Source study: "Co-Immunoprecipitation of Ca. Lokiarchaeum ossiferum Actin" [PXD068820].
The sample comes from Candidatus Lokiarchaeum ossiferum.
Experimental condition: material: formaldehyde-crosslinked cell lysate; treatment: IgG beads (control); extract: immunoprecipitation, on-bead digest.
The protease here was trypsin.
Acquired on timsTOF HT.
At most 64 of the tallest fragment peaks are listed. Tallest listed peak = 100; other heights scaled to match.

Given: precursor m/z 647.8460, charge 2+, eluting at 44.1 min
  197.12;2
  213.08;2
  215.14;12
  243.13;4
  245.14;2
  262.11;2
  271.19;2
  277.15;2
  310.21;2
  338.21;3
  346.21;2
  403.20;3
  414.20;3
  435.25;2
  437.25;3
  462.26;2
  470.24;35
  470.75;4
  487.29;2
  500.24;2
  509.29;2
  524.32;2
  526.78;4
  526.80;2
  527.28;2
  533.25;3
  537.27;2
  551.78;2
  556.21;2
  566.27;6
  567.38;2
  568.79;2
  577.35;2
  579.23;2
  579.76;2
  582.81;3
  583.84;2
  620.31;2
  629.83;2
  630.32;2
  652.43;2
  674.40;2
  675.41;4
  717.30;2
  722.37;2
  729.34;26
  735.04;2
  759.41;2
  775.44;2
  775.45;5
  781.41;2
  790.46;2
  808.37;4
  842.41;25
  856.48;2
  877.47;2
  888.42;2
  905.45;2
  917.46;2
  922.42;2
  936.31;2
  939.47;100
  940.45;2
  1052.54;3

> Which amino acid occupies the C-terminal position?
Arginine, R.

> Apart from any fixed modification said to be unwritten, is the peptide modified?
Nope.

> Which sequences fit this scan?
EIIPLYYNNR
Conf.: 99%

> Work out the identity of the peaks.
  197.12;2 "?"
  213.08;2 "?"
  215.14;12 "a2"
  243.13;4 "b2"
  245.14;2 "?"
  262.11;2 "?"
  271.19;2 "?"
  277.15;2 "?"
  310.21;2 "?"
  338.21;3 "b3-18"
  346.21;2 "?"
  403.20;3 "y3"
  414.20;3 "?"
  435.25;2 "b4-18"
  437.25;3 "?"
  462.26;2 "?"
  470.24;35 "y7(2+)"
  470.75;4 "?"
  487.29;2 "internal IPLY"
  500.24;2 "?"
  509.29;2 "?"
  524.32;2 "?"
  526.78;4 "y8(2+)"
  526.80;2 "?"
  527.28;2 "?"
  533.25;3 "?"
  537.27;2 "internal PLYY"
  551.78;2 "?"
  556.21;2 "?"
  566.27;6 "y4"
  567.38;2 "?"
  568.79;2 "?"
  577.35;2 "?"
  579.23;2 "?"
  579.76;2 "?"
  582.81;3 "?"
  583.84;2 "?"
  620.31;2 "?"
  629.83;2 "?"
  630.32;2 "?"
  652.43;2 "?"
  674.40;2 "?"
  675.41;4 "?"
  717.30;2 "?"
  722.37;2 "?"
  729.34;26 "y5"
  735.04;2 "?"
  759.41;2 "?"
  775.44;2 "?"
  775.45;5 "?"
  781.41;2 "?"
  790.46;2 "?"
  808.37;4 "?"
  842.41;25 "y6"
  856.48;2 "?"
  877.47;2 "?"
  888.42;2 "?"
  905.45;2 "?"
  917.46;2 "?"
  922.42;2 "y7-17"
  936.31;2 "?"
  939.47;100 "y7"
  940.45;2 "?"
  1052.54;3 "y8"

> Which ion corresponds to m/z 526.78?
That peak, m/z 526.78, is y8(2+): the last 8 residues (IPLYYNNR), charge 2+.

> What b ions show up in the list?
b2.